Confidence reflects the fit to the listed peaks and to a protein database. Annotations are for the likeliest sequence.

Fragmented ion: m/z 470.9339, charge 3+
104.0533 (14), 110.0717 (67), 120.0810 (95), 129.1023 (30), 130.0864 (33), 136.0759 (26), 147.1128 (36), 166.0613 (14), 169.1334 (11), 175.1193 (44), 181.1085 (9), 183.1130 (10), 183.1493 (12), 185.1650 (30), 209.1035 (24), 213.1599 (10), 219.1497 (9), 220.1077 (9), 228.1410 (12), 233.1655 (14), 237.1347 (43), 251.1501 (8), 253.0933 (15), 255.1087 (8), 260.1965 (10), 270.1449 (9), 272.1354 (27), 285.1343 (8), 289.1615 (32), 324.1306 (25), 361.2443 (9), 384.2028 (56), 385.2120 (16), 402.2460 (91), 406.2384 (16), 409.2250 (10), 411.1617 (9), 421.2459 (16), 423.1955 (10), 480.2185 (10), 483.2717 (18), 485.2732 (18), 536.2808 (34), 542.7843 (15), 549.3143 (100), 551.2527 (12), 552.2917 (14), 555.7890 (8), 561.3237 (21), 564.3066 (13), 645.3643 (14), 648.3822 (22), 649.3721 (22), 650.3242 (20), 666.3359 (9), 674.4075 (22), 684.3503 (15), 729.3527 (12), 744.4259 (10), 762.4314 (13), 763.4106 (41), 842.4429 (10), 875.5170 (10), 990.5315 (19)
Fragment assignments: y1 175.1193; y2 289.1615; y3 402.2460; y4 549.3143; y5 648.3822; y6 762.4314; y7 875.5170; y8 990.5315; y9++ 564.3066; b2 213.1599; b5 536.2808; b6 649.3721; b7 763.4106; y2-NH3 272.1354; y9-NH3++ 555.7890; a2 185.1650; int(AH-CO) 181.1085; int(AH) 209.1035; int(HD) 253.0933; int(AHD) 324.1306; int(VAHD) 423.1955; int(HDIN) 480.2185; imm. H 110.0717; imm. F 120.0810
Call: IVAHDINVFINR [99%]
Modified residues: none
Molecular formula: C64H103N19O17
Calculated mass: 1409.7779 Da
Precursor mass error: +1.4 ppm
Intensity explained: 54%
Bond coverage: 10 of 11
Probable second peptide in the scan: VHFVSNIDGTHLAETLK, charge 4, m/z 471.00; its peaks: y1 147.1128; b2 237.1347; y2 260.1965; y3 361.2443; b3 384.2028; b4 483.2717; y5 561.3237; y6 674.4075; b6 684.3503

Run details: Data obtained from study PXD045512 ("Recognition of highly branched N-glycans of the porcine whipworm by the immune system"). The sample was taken from Trichuris suis. Digestion enzyme: trypsin. The instrument in this experiment was Q Exactive.